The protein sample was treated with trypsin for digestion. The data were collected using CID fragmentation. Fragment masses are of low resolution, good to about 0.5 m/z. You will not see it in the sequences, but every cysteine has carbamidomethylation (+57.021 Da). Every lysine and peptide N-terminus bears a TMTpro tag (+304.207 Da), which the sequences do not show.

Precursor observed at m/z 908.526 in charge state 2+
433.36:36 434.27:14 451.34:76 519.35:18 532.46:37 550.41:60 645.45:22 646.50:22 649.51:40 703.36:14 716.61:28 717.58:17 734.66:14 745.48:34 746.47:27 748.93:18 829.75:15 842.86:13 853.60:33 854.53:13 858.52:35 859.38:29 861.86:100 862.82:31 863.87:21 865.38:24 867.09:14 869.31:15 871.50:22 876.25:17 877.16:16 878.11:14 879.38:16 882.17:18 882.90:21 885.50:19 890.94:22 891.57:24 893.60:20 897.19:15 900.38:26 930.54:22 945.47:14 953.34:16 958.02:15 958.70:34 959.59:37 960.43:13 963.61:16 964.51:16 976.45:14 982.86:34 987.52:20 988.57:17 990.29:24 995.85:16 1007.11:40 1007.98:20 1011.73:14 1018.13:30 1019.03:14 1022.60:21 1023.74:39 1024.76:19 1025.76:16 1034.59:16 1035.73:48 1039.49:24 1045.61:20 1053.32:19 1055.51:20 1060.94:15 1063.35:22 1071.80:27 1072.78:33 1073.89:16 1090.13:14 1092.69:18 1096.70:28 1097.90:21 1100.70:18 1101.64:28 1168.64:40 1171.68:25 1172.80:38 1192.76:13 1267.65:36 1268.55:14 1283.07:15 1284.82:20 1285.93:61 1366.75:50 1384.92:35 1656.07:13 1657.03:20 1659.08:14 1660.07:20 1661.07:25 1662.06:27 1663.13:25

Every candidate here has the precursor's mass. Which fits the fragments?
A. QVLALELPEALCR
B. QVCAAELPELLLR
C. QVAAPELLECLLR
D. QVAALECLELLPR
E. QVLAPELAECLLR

Chosen: A (QVLALELPEALCR). The matched b and y ions number 16 for A, 7 for B, 5 for C, 4 for D and 9 for E.

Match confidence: very strong
Marked peaks: 433.36 -> b1; 434.27 -> b1 13C; 519.35 -> y4; 532.46 -> b2; 645.45 -> b3; 716.61 -> b4; 717.58 -> b4 13C; 745.48 -> y6; 829.75 -> b5; 858.52 -> y7; 958.70 -> b6; 987.52 -> y8; 1071.80 -> b7; 1100.70 -> y9; 1171.68 -> y10; 1284.82 -> y11